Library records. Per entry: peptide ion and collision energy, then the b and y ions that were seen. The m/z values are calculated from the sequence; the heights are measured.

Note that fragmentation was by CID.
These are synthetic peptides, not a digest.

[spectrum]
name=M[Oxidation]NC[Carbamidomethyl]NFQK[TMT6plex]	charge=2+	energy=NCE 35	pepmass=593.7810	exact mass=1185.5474
    262.086(130) b(2)
    376.276(1000) y(1)
    383.226(30) y(4)^2+
    422.116(210) b(3)
    463.242(190) y(5)^2+
    504.334(980) y(2)
    520.263(60) y(6)^2+
    536.159(290) b(4)
    651.403(420) y(3)
    683.228(530) b(5)
    765.446(490) y(4)
    811.286(200) b(6)
    925.476(260) y(5)
    1039.519(20) y(6)

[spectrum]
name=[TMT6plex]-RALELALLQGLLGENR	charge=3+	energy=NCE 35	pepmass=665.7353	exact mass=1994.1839
    285.700(10) b(3)^2+
    289.162(130) y(2)
    350.221(90) b(4)^2+
    351.201(10) y(6)^2+
    406.763(70) b(5)^2+
    418.204(30) y(3)
    442.282(340) b(6)^2+
    443.741(50) y(8)^2+
    457.308(10) b(2)
    475.226(390) y(4)
    498.824(710) b(7)^2+
    500.283(30) y(9)^2+
    555.366(580) b(8)^2+
    556.825(90) y(10)^2+
    570.393(70) b(3)
    588.310(380) y(5)
    592.343(20) y(11)^2+
    619.395(1000) b(9)^2+
    647.906(520) b(10)^2+
    648.885(350) y(12)^2+
    699.435(30) b(4)
    701.394(130) y(6)
    704.448(560) b(11)^2+
    713.407(60) y(13)^2+
    758.416(680) y(7)
    760.990(600) b(12)^2+
    769.949(10) y(14)^2+
    789.501(90) b(13)^2+
    812.519(50) b(5)
    854.022(400) b(14)^2+
    883.556(160) b(6)
    886.474(340) y(8)
    911.043(80) b(15)^2+
    996.640(230) b(7)
    999.558(140) y(9)
    1109.724(100) b(8)
    1112.642(40) y(10)
    1294.804(20) b(10)
    1296.763(10) y(12)

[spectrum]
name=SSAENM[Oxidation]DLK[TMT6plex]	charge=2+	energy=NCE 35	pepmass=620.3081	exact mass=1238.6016
    246.108(20) b(3)
    375.151(90) b(4)
    376.276(1000) y(1)
    433.236(180) y(5)^2+
    489.194(330) b(5)
    497.757(130) y(6)^2+
    533.276(510) y(7)^2+
    576.792(30) y(8)^2+
    604.387(370) y(3)
    636.229(40) b(6)
    751.256(170) b(7)
    864.340(60) b(8)
    865.465(290) y(5)
    994.508(20) y(6)

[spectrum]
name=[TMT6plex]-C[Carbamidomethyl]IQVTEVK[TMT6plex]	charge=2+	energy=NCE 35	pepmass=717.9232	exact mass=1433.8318
    376.276(610) y(1)
    390.201(720) b(1)
    475.344(1000) y(2)
    503.285(440) b(2)
    604.387(360) y(3)
    631.344(930) b(3)
    705.434(950) y(4)
    730.412(470) b(4)
    804.503(520) y(5)
    831.460(260) b(5)
    932.561(620) y(6)
    960.502(650) b(6)
    1045.646(520) y(7)
    1059.571(470) b(7)

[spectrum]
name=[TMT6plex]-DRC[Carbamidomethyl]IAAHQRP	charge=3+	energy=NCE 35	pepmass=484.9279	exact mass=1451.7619
    251.153(333) b(2)^2+
    269.148(121) y(4)^2+
    272.172(91) y(2)
    304.667(61) y(5)^2+
    331.168(242) b(3)^2+
    340.185(61) y(6)^2+
    345.197(575) b(1)
    387.710(121) b(4)^2+
    396.727(61) y(7)^2+
    400.230(364) y(3)
    423.229(303) b(5)^2+
    458.747(636) b(6)^2+
    476.743(606) y(8)^2+
    501.298(91) b(2)
    527.277(1000) b(7)^2+
    537.289(424) y(4)
    554.793(818) y(9)^2+
    591.306(515) b(8)^2+
    608.326(455) y(5)
    661.329(212) b(3)
    669.357(182) b(9)^2+
    679.363(394) y(6)
    774.413(61) b(4)
    792.448(182) y(7)
    916.487(91) b(6)
    952.478(91) y(8)

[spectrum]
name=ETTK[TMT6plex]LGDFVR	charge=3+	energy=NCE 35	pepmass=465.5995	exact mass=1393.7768
    175.119(80) y(1)
    231.098(20) b(2)
    268.645(20) y(4)^2+
    274.187(30) y(2)
    297.156(30) y(5)^2+
    332.145(10) b(3)
    345.205(80) b(4)^2+
    353.698(50) y(6)^2+
    401.747(210) b(5)^2+
    421.256(300) y(3)
    430.258(40) b(6)^2+
    487.771(20) b(7)^2+
    532.327(90) y(7)^2+
    536.283(170) y(4)
    561.306(40) b(8)^2+
    582.851(140) y(8)^2+
    593.304(1000) y(5)
    610.840(70) b(9)^2+
    633.374(10) y(9)^2+
    689.403(20) b(4)
    706.388(170) y(6)

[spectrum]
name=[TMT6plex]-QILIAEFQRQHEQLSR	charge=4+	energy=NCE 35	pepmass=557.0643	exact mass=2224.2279
    262.151(32) y(2)
    385.201(43) y(6)^2+
    471.313(505) b(2)
    486.580(86) y(11)^3+
    527.281(65) y(8)^2+
    531.974(54) b(11)^3+
    547.953(65) y(13)^3+
    584.397(667) b(3)
    585.648(237) y(14)^3+
    591.310(172) y(9)^2+
    623.343(11) y(15)^3+
    632.336(129) y(5)
    655.369(32) b(14)^3+
    664.845(333) y(10)^2+
    684.379(32) b(15)^3+
    697.481(280) b(4)
    729.366(1000) y(11)^2+
    764.884(516) y(12)^2+
    768.518(86) b(5)
    769.395(43) y(6)
    797.457(129) b(11)^2+
    821.426(570) y(13)^2+
    861.978(11) b(12)^2+
    877.968(32) y(14)^2+
    897.561(75) b(6)

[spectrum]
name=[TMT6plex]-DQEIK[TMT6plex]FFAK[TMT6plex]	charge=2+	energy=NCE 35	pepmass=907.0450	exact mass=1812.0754
    345.197(70) b(1)
    376.276(210) y(1)
    447.313(60) y(2)
    473.256(20) b(2)
    549.857(10) y(5)^2+
    594.381(100) y(3)
    602.298(170) b(3)
    606.399(130) y(6)^2+
    670.921(60) y(7)^2+
    683.892(70) b(7)^2+
    715.382(50) b(4)
    719.411(130) b(8)^2+
    734.950(1000) y(8)^2+
    741.450(180) y(4)
    1072.640(190) b(5)
    1098.708(170) y(5)
    1211.792(80) y(6)
    1219.709(100) b(6)
    1340.834(50) y(7)
    1366.777(140) b(7)
    1437.814(240) b(8)
    1468.893(100) y(8)

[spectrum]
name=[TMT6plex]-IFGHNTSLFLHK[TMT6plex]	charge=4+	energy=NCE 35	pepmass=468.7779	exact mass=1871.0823
    188.642(10) y(1)^2+
    257.171(650) y(2)^2+
    258.501(20) y(4)^3+
    296.195(20) y(5)^3+
    313.713(190) y(3)^2+
    343.254(630) b(1)
    358.888(20) y(7)^3+
    376.276(630) y(1)
    387.247(130) y(4)^2+
    396.903(10) y(8)^3+
    399.727(450) b(5)^2+
    442.589(220) y(9)^3+
    443.789(140) y(5)^2+
    450.250(340) b(6)^2+
    461.596(100) y(10)^3+
    487.305(240) y(6)^2+
    490.323(110) b(2)
    493.766(200) b(7)^2+
    499.612(280) b(11)^3+
    510.619(50) y(11)^3+
    513.335(580) y(2)
    537.829(380) y(7)^2+
    547.344(560) b(3)
    550.309(230) b(8)^2+
    594.851(1000) y(8)^2+
    623.843(540) b(9)^2+
    626.419(90) y(3)
    663.380(20) y(9)^2+
    680.385(240) b(10)^2+
    684.403(90) b(4)
    765.425(10) y(11)^2+
    773.487(40) y(4)

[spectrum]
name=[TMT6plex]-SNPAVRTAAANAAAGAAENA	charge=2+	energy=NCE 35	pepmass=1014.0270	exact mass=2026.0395
    317.202(20) b(1)
    431.245(80) b(2)
    528.298(10) b(3)
    532.236(20) y(6)
    584.835(20) b(10)^2+
    599.335(50) b(4)
    603.273(30) y(7)
    641.857(130) b(11)^2+
    674.310(10) y(8)
    677.375(160) b(12)^2+
    698.403(80) b(5)
    712.894(310) b(13)^2+
    745.348(10) y(9)
    748.413(340) b(14)^2+
    776.923(530) b(15)^2+
    798.908(110) y(18)^2+
    812.442(760) b(16)^2+
    847.960(560) b(17)^2+
    854.505(70) b(6)
    855.930(20) y(19)^2+
    859.390(20) y(10)
    912.482(870) b(18)^2+
    930.428(10) y(11)
    955.552(90) b(7)
    969.503(1000) b(19)^2+
    1026.589(60) b(8)
    1097.626(100) b(9)
    1168.664(110) b(10)
    1282.707(100) b(11)
    1329.651(60) y(15)
    1353.744(100) b(12)
    1424.781(180) b(13)
    1428.719(30) y(16)
    1495.818(140) b(14)
    1499.756(10) y(17)
    1552.839(40) b(15)
    1596.809(110) y(18)
    1623.876(60) b(16)
    1694.914(30) b(17)
    1710.852(40) y(19)
    1823.956(10) b(18)

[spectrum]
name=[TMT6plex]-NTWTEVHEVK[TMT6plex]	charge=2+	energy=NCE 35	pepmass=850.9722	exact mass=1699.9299
    344.213(150) b(1)
    376.276(470) y(1)
    445.261(190) b(2)
    475.344(540) y(2)
    485.282(30) y(6)^2+
    535.806(30) y(7)^2+
    549.282(40) b(7)^2+
    604.387(380) y(3)
    628.845(30) y(8)^2+
    631.340(180) b(3)
    663.338(40) b(9)^2+
    679.369(40) y(9)^2+
    732.388(220) b(4)
    741.446(1000) y(4)
    840.514(360) y(5)
    861.430(480) b(5)
    960.499(820) b(6)
    969.557(230) y(6)
    1070.604(520) y(7)
    1097.558(330) b(7)
    1226.600(560) b(8)
    1256.684(270) y(8)
    1325.669(390) b(9)
    1357.731(150) y(9)